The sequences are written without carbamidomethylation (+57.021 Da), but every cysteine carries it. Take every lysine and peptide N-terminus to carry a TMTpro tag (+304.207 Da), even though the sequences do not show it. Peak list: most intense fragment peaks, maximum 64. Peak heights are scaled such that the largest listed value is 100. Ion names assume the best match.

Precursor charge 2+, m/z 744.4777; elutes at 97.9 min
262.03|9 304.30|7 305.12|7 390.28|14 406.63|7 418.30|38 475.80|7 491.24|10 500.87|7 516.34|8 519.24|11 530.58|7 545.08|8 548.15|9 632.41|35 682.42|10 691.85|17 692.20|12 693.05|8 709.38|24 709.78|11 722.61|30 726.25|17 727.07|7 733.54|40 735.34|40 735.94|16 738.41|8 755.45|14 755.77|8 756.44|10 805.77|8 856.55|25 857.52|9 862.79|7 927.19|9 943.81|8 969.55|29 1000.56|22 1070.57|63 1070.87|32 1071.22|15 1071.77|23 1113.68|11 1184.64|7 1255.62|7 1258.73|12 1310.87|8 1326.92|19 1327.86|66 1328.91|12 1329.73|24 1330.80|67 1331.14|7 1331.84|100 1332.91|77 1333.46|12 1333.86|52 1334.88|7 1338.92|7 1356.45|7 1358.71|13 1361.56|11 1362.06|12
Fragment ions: 262.03 y2 | 755.45 y7 | 856.55 y8 | 969.55 y9 | 1070.57 y10 | 418.30 b1 | 519.24 b2 | 632.41 b3 | 733.54 b4 | 1000.56 b7 | 1113.68 b8 | 738.41 y7-NH3 | 390.28 a1 | 491.24 a2 | 735.34 p-H2O^2 | 857.52 y8 M+1
Likeliest peptide: LTLTPLGLISR
Certainty: very high, 99%
Calculated mass: 1486.9408 Da
Mass error: +0.1 ppm
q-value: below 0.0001
Species: Streptomyces formicae
Observed mass: 1486.941 Da
Residues the ladder does not order: P5-G7, S10-R11

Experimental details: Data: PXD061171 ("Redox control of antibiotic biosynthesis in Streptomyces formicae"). The biological source of the sample is Streptomyces formicae. Experimental condition: material: whole-cell biomass; medium: SFM agar; time: 5 days growth. The digest was prepared with trypsin. Which instrument and fragmentation? Orbitrap Eclipse and CID. MS2 resolution: low (0.5 m/z tolerance).